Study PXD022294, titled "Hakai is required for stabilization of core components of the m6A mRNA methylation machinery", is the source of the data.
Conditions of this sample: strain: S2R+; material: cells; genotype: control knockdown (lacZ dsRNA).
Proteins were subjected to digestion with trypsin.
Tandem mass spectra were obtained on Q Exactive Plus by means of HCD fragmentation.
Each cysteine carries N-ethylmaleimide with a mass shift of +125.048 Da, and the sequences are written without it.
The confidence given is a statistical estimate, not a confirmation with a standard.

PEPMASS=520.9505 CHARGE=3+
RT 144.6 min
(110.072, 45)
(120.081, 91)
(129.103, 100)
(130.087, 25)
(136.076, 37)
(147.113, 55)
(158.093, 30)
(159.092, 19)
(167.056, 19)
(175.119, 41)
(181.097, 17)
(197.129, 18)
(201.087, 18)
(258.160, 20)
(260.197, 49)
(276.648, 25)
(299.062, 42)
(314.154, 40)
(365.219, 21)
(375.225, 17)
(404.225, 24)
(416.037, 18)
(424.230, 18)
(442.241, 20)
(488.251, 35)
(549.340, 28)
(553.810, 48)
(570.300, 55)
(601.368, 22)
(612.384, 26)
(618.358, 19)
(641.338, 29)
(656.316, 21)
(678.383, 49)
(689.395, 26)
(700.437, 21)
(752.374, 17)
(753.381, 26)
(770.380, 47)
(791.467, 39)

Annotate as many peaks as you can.
y1 (147.113), y3 (365.219), y5 (549.340), y6 (678.383), y7 (791.467), b2 (258.160), b4 (442.241), b5 (570.300), b6 (641.338), b7 (770.380), y1-H2O (129.103), y1-NH3 (130.087), b4-H2O (424.230), b5-H2O^2+ (276.648), b7-H2O (752.374), internal-AE (201.087), immonium F (120.081)

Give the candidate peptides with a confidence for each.
RTPSQAELEALFAK
Conf.: 99%
Alternative assignments: none

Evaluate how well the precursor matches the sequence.
Referenced to the computed m/z of 520.9509, the error is -0.7 ppm.

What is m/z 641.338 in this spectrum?
m/z 641.338 is b6: the first 6 residues (RTPSQA), charge 1+.

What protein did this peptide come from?
DREAM (Strica, Q7KHK9), residues 79 to 92.